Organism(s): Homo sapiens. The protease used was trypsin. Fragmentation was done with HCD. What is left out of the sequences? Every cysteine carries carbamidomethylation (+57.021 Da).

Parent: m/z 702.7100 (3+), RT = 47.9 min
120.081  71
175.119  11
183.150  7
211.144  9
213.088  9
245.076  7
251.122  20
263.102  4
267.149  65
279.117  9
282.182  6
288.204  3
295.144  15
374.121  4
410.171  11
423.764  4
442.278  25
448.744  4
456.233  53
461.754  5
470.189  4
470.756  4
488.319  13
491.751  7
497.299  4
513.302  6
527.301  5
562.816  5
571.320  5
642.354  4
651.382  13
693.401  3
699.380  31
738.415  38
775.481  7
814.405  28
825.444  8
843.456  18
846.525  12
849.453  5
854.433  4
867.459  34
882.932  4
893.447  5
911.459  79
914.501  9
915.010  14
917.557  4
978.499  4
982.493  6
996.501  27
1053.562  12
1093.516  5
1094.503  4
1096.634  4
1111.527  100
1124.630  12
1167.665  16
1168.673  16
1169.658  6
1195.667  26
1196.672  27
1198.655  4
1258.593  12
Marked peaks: 175.119: y1 +R; 442.278: y4 +PLG; 571.320: y5 +E; 642.354: y6 +A; 699.380: y7 +G; 814.405: y8 +N(deam); 911.459: y9 +P; 456.233: y9++; 982.493: y10 +A; 491.751: y10++; 914.501: y18++; 279.117: b2 +MF; 843.456: b7; 470.756: b8++ +P; 527.301: b9++ +L; 1124.630: b10 +A; 562.816: b10++; 1195.667: b11 +A; 893.447: y9-H2O; 825.444: b7-H2O; 461.754: b8-H2O++; 251.122: a2; 1096.634: a10; 1167.665: a11; 1053.562: p++; 183.150: internal-PL-CO; 211.144: internal-PL; 213.088: internal-PN(deam); 282.182: internal-PLA; 470.189: internal-PN(deam)GAE; 120.081: imm F; 915.010: y18++ M+1; 1168.673: a11 M+1; 1196.672: b11 M+1
Interpretation: MFPRPLTPLAAPN(deam)GAEPLGR
Assignment confidence: 99%
Could also be: none
Mods: deamidation on N13 | Explained intensity: 57% | Backbone bonds with an ion: 12 of 19 | Protein: Carbohydrate sulfotransferase 14 (CHST14, Q8NCH0) | Protein positions: 1-20 | Precursor neutral mass: 2105.108 Da | Stretches of unproven order: M1-F2, P3-T7, P17-G19